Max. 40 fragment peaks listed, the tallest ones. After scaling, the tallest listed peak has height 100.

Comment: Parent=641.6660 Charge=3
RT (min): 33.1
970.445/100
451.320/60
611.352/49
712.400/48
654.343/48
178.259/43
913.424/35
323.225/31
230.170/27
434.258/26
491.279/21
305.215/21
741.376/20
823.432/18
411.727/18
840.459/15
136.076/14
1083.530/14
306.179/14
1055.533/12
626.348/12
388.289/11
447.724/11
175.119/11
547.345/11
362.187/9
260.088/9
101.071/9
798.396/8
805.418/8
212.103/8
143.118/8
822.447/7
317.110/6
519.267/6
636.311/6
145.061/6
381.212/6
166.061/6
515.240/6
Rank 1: [+304.2071]-EGYSGDGIQTC[+57.0215]K[+304.2071] (99%)
Mods: a TMTpro tag on the N-terminus, carbamidomethylation on C11 and a TMTpro tag on K12 | Matched intensity: 74% | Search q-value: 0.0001 | Order taken from the database: none
Ions assigned:
m/z 970.445: b7
m/z 451.320: y1
m/z 611.352: y2
m/z 712.400: y3
m/z 654.343: b3
m/z 913.424: b6
m/z 434.258: b1
m/z 491.279: b2
m/z 305.215: cleaved tag
m/z 741.376: b4
m/z 823.432: y4-NH3
m/z 411.727: y4-H2O 2+
m/z 840.459: y4
m/z 136.076: immonium Y
m/z 1083.530: b8
m/z 306.179: y2 2+
m/z 1055.533: a8
m/z 626.348: a3
m/z 260.088: int(SGD)
m/z 101.071: immonium Q
m/z 798.396: b5
m/z 822.447: y4-H2O
m/z 317.110: int(SGDG)
m/z 145.061: int(SG)

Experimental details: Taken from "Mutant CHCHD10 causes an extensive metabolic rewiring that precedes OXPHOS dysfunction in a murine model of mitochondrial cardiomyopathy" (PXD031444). Sample origin: Mus musculus. The sample: material: heart. Proteins were digested with trypsin. Spectra were acquired by HCD fragmentation; the instrument was Orbitrap Fusion Lumos.